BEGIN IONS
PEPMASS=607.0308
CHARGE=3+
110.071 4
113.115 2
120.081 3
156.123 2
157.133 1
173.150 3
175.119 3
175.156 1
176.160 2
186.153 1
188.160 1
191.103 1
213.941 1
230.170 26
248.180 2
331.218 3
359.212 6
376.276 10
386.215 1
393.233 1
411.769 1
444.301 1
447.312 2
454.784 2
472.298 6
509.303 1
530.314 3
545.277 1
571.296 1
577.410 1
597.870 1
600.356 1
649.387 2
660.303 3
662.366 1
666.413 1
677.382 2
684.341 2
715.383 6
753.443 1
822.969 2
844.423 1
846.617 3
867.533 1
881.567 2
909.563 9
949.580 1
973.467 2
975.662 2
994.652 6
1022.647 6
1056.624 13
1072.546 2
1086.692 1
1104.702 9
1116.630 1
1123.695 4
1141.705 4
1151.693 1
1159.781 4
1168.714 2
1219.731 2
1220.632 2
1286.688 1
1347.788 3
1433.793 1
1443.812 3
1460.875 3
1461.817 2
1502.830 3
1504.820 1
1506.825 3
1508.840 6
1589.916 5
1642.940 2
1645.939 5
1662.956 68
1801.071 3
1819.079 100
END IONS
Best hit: [TMT6plex]-EIQDEELK[TMT6plex]K[TMT6plex]
Assignment confidence: 99%
Modified residues: a TMT 6/10/11-plex tag on the N-terminus, a TMT 6/10/11-plex tag on K8 and a TMT 6/10/11-plex tag on K9 | Molecular formula: C72[13C]12H142N15[15N]3O25 | Matched intensity: 47% | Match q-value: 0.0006 | Measured neutral mass: 1818.071 Da | Order not fixed by the main ion series: L7-K8
Identified fragments:
1819.079 → prec
230.170 → cleaved tag
376.276 → y1
1104.702 → y5
359.212 → b1
472.298 → b2
715.383 → b4
846.617 → y3
1347.788 → y7
331.218 → a1
1460.875 → y8
1443.812 → b8
973.467 → b6
975.662 → y4
1219.731 → y6
444.301 → a2
600.356 → b3
844.423 → b5
1086.692 → y5-H2O

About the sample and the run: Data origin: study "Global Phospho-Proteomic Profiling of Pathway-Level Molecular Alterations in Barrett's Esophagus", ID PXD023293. The sample was prepared from Homo sapiens. Sample conditions: material: esophageal biopsy; multiplexed: Barrett's esophagus, paired adjacent normal and non-Barrett's control biopsies. Digestion protease: trypsin. Data were collected on Q Exactive HF-X. Peaks come from MaxQuant's processed lists, in which most multiply charged fragments are given as 1+.